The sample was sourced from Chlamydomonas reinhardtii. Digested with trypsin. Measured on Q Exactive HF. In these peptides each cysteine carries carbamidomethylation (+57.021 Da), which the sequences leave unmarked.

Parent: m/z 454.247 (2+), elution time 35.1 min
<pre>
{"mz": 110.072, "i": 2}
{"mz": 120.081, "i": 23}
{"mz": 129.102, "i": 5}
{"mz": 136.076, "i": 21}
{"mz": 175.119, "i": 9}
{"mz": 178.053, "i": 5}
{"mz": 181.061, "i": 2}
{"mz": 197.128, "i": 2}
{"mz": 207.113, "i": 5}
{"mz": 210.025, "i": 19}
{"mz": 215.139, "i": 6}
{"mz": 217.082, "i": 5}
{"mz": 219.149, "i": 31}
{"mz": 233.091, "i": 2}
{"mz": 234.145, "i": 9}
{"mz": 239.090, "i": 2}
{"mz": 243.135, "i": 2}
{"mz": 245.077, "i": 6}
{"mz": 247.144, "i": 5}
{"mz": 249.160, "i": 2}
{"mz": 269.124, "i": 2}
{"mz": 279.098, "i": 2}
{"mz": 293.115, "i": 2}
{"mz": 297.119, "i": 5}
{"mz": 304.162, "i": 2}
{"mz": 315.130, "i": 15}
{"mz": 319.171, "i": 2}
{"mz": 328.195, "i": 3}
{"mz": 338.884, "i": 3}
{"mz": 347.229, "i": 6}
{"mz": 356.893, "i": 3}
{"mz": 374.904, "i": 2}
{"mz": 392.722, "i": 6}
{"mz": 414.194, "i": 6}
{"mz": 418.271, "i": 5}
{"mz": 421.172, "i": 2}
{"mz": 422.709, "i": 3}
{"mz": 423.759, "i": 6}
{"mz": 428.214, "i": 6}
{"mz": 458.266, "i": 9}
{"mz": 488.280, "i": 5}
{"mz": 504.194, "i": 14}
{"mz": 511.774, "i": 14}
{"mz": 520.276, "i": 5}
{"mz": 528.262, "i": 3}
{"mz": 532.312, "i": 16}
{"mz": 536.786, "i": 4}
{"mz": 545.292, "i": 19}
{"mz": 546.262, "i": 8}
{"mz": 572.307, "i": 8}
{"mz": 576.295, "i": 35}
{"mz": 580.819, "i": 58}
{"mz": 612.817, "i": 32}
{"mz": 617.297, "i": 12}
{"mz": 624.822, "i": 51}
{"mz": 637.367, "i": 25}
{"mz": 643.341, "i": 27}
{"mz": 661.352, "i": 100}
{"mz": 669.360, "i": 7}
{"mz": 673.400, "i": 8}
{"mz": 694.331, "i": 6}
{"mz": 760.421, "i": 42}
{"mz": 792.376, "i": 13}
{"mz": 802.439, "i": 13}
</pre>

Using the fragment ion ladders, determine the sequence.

Precursor record: m/z 454.247 | charge 2+ | neutral mass 906.479 Da.

y series, reading in from the C-terminus, initial value water plus a proton (19.018):
y2 234.145: +215.127 = possibly K + S
y3 347.229: +113.084 = L/I
y4 418.271: +71.042 = A
y5 532.312: +114.041 = N
y6 661.352: +129.040 = E
y7 760.421: +99.069 = V
Subtract the last y ion from the whole peptide (MH+): 147.07 = F

The steps fix FVENAL{215.127}, where a mass stands for residues that they leave open. L stands for leucine or isoleucine, which have the same mass.

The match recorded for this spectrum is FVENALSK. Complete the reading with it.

215.127 Da is SK, whose residues add up to 215.127.
The peptide's calculated mass is 906.481 Da.

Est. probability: 0.99
Interpreted peaks:
y_2	234.145
y_3	347.229
y_4	418.271
y_5	532.312
y_6	661.352
y_7	760.421
b_2	247.144
y_1-H2O	129.102
y_6-H2O	643.341
a_2	219.149
ENA-H2O internal	297.119
ENA internal	315.130
ENAL internal	428.214
immonium F	120.081